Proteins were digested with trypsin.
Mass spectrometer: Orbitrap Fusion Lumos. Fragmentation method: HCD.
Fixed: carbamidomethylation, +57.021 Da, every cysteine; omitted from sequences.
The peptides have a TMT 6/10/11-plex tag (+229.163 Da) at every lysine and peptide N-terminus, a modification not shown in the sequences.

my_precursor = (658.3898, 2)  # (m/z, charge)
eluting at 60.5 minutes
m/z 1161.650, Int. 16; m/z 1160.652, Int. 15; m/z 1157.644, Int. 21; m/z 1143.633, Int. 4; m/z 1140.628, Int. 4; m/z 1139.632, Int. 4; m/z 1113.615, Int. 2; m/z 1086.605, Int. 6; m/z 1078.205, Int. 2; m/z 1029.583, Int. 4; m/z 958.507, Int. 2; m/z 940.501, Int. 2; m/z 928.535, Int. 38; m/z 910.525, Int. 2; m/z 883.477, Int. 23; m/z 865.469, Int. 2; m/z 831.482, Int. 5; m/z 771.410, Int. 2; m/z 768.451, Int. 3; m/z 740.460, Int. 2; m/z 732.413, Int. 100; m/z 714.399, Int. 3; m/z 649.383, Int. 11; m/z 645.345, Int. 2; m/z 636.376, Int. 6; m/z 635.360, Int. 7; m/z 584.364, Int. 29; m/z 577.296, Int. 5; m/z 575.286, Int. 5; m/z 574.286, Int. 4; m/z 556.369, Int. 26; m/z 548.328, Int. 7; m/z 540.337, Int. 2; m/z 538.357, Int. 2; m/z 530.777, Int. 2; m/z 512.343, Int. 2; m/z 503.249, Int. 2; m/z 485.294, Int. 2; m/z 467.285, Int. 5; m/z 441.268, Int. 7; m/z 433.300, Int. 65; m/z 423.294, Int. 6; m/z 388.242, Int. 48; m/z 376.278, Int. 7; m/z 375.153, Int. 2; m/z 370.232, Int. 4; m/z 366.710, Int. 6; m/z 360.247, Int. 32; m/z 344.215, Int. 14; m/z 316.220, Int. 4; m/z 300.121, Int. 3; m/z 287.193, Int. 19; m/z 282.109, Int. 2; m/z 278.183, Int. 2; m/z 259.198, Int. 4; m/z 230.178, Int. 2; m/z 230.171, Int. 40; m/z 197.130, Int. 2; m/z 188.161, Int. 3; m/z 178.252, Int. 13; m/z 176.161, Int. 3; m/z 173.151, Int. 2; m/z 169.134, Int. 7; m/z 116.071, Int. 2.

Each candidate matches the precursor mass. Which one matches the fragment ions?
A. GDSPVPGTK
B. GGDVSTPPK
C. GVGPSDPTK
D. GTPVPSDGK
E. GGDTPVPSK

Option D, GTPVPSDGK. The number of matched b and y ions is 4 for A, 6 for B, 5 for C, 16 for D and 5 for E.

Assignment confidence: confident
Fragment annotation:
mz,ion
376.278,y1 +K
433.300,y2 +G
548.328,y3 +D
635.360,y4 +S
732.413,y5 +P
366.710,y5^2+
831.482,y6 +V
928.535,y7 +P
1029.583,y8 +T
287.193,b1 +G
388.242,b2 +T
485.294,b3 +P
584.364,b4 +V
768.451,b6 +PS
883.477,b7 +D
940.501,b8 +G
714.399,y5-H2O
910.525,y7-H2O
370.232,b2-H2O
467.285,b3-H2O
865.469,b7-H2O
259.198,a1
360.247,a2
556.369,a4
740.460,a6
649.383,precursor-H2O^2+
169.134,int PV-CO
197.130,int PV
282.109,int PSD-H2O
300.121,int PSD
230.171,whole tag